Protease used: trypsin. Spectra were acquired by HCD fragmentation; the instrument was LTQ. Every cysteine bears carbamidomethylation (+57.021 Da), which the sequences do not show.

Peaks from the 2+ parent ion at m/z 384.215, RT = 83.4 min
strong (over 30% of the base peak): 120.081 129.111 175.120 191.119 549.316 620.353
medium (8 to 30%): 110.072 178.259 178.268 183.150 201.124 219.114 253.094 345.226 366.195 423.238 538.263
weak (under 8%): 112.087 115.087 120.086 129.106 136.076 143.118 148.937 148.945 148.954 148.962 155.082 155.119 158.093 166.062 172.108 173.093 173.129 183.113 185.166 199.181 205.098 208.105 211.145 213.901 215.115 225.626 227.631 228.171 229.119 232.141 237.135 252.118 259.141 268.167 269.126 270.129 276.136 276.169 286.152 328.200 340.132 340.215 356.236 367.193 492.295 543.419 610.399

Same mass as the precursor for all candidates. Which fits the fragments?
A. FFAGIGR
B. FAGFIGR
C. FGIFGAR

(B)
b and y ion matches: 4 for A, 8 for B and 4 for C.

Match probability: 99%
Peak annotations:
120.081,immonium F
549.316,y5
191.119,a2
175.120,y1
620.353,y6
219.114,b2
345.226,y3
276.136,b3
158.093,y1-NH3
232.141,y2
215.115,y2-NH3
492.295,y4
328.200,y3-NH3
112.087,immonium R-NH3
205.098,int(GF)